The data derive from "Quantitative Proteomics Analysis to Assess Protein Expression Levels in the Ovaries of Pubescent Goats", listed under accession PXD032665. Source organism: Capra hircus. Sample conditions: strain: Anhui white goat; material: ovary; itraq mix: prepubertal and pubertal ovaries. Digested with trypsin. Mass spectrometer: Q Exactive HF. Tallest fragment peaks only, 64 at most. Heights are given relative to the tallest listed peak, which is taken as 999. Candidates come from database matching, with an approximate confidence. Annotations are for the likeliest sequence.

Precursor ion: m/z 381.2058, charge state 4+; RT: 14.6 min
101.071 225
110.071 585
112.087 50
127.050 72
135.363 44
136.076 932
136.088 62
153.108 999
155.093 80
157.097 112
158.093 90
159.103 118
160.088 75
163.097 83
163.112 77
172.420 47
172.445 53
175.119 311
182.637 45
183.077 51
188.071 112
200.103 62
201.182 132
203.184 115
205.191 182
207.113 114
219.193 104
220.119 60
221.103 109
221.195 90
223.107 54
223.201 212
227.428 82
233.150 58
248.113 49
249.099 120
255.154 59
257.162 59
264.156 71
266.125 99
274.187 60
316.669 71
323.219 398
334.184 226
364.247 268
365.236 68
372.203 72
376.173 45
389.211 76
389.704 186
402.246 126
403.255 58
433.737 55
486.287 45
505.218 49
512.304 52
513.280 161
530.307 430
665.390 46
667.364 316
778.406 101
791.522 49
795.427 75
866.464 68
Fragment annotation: 175.119: y1 +R; 274.187: y2 +V; 402.246: y3 +Q; 530.307: y4 +Q; 667.364: y5 +H; 334.184: y5++; 795.427: y6 +Q; 866.464: y7 +A; 433.737: y7++; 158.093: y1-NH3; 257.162: y2-NH3; 513.280: y4-NH3; 778.406: y6-NH3; 389.704: y6-NH3++; 200.103: int(AQ); 266.125: int(QH); 101.071: immonium Q; 110.071: immonium H; 112.087: immonium R-NH3; 136.076: immonium Y
Leading candidate: [+304.2054]-TSYAQHQQVR, 0.99
Modified residues: an iTRAQ 8-plex tag on the N-terminus | Elemental formula: C58[13C]7H104N21[15N]O20 | Precursor error: -4.0 ppm | Bonds covered: 7 of 9 | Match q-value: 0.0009 | Neutral mass: 1520.794 Da | Order taken from the database: T1-Y3